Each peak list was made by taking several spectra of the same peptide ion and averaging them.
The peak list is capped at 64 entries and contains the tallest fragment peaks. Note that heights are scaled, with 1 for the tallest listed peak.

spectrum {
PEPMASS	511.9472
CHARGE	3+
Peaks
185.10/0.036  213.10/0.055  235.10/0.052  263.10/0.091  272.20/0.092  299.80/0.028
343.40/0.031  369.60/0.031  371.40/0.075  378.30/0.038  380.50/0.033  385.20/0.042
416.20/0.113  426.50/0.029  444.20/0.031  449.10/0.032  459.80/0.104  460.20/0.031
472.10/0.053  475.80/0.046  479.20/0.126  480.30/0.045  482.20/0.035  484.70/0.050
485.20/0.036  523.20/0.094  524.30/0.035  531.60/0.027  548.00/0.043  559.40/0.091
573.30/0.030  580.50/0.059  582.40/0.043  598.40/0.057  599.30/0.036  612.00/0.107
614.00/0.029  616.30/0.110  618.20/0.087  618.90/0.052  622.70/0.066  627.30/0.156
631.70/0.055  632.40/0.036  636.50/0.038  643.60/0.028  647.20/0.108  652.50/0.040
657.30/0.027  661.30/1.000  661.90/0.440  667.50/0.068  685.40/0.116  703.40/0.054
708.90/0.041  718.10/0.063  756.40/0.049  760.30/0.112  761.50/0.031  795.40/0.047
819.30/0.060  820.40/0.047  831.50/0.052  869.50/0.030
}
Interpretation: VYDAVVLASGSTVPR (0.99)
Mods: none; Share of listed intensity explained: 31%; From protein: Glutamate synthase [NADH] (glt1, Q9C102); Position in protein: 1842-1856; Protein's organism: Schizosaccharomyces pombe; Order not fixed by the main ion series: V1-Y2, D3-A4, S11-V13, P14-R15
What each peak is: {"y13-18^2": 627.30, "b10-18^2": 479.20, "y7-18": 685.40, "b8^2": 416.20, "b7": 760.30, "y6": 616.30, "b6": 647.20, "b9^2": 459.80, "b11-18^2 or b11-17^2": 523.20, "y2": 272.20, "y5": 559.40, "b2": 263.10, "y7": 703.40, "a2": 235.10, "b8": 831.50, "y13^2": 636.50, "b4": 449.10}

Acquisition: Material from Schizosaccharomyces pombe was analysed. These are CID spectra. Fragment m/z values are accurate only to about 0.5.